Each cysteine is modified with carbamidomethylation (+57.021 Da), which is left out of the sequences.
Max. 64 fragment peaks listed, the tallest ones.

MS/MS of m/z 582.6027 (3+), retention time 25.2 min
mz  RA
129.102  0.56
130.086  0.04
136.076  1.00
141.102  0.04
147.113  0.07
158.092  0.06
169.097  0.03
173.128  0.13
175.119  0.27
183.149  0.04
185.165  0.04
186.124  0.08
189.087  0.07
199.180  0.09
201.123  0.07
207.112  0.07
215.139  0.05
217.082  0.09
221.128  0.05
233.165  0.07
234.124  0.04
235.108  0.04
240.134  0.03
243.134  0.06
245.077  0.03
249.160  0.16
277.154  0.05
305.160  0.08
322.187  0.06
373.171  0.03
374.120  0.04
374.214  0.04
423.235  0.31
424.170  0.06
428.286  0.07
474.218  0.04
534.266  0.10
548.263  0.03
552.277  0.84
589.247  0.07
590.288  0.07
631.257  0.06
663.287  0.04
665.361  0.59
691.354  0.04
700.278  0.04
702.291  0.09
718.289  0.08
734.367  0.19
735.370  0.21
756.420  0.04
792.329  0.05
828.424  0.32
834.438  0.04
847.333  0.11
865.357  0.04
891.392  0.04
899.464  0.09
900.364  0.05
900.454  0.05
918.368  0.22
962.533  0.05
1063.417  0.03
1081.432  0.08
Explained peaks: 136.076 [imm. Y], 158.092 [y1-NH3], 175.119 [y1], 189.087 [a2], 207.112 [internal-AY-CO], 215.139 [internal-IE-CO], 217.082 [b2], 235.108 [internal-AY], 243.134 [internal-IE], 245.077 [internal-ED], 249.160 [internal-YI-CO], 277.154 [internal-YI], 305.160 [y2-NH3], 322.187 [y2], 373.171 [internal-KED], 374.120 [internal-EDE], 423.235 [y3], 424.170 [b7++], 474.218 [b4], 534.266 [y4-H2O], 552.277 [y4], 589.247 [b5], 665.361 [y5], 700.278 [b6-H2O], 718.289 [b6], 828.424 [y6], 847.333 [b7], 899.464 [y7], 900.364 [b8-H2O], 918.368 [b8], 1063.417 [b9-H2O], 1081.432 [b9]
Peptide matches: {"SEKEDEEAYIETFR": "confident, 99%"}
Modifications: none; Chemical formula: C75H112N18O30; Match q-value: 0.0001; From protein: SCP2 domain-containing protein (RIL182_03879, C7G5S2); Taxon: Roseburia intestinalis; Observed mass: 1744.786 Da; Order taken from the database: S1-E2, K3-E4

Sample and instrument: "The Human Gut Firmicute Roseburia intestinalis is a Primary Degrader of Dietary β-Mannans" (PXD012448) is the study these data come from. Species of origin: Roseburia intestinalis L1-82. Conditions of this sample: strain: L1-82; genome: PRJNA30005; medium: YCFA with 0.5% glucose; time: mid-exponential phase. Protease: trypsin. Recorded with HCD fragmentation (instrument: Q Exactive).